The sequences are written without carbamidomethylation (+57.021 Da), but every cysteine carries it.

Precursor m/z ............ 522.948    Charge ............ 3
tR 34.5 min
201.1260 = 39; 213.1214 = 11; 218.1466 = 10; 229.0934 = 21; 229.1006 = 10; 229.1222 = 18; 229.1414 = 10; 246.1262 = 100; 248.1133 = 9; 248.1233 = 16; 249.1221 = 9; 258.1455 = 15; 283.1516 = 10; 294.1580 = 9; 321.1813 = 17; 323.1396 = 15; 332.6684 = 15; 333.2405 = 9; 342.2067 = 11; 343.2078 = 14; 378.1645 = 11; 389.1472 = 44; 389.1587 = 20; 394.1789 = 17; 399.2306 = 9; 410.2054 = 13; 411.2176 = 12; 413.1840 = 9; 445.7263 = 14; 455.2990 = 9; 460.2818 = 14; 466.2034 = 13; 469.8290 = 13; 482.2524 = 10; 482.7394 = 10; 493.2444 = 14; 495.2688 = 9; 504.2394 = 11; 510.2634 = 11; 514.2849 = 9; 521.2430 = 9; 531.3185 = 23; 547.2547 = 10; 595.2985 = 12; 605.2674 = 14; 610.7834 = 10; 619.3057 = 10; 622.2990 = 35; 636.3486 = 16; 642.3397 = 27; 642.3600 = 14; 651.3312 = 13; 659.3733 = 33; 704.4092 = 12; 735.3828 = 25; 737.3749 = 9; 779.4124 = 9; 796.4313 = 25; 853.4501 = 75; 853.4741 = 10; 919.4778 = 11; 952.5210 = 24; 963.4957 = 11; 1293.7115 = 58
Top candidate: CIDLLVGHQAEIAK (confident)
Mods: only the fixed ones
Elemental formula: C68H115N19O21S
Theoretical neutral mass: 1565.8236 Da
Share of listed intensity explained: 48%
Cleavages seen: 9 of 13
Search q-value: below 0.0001
Protein match: Probable coniferyl aldehyde dehydrogenase (calB, Q9A777)
Organism: Caulobacter vibrioides
Neutral mass: 1565.822 Da
Labelled peaks: [(218.1466, "y2"), (460.2818, "y4"), (531.3185, "y5"), (659.3733, "y6"), (796.4313, "y7"), (853.4501, "y8"), (952.5210, "y9"), (1293.7115, "y12"), (389.1472, "b3"), (201.1260, "y2-NH3"), (514.2849, "y5-NH3"), (642.3397, "y6-NH3"), (321.1813, "y6-H2O 2+"), (779.4124, "y7-NH3"), (445.7263, "b8-H2O 2+"), (246.1262, "a2"), (294.1580, "int(VGH)"), (466.2034, "int(HQAE)")]

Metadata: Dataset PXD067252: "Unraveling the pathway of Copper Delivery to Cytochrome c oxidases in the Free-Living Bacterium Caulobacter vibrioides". The sample was prepared from Caulobacter vibrioides NA1000. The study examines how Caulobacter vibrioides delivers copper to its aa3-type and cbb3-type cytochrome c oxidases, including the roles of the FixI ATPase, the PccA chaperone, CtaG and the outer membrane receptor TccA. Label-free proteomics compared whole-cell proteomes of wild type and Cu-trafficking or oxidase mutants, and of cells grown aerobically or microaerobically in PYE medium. Recorded for this sample: strain: NA1000; material: whole cells. Protease: trypsin. Recorded on timsTOF Pro.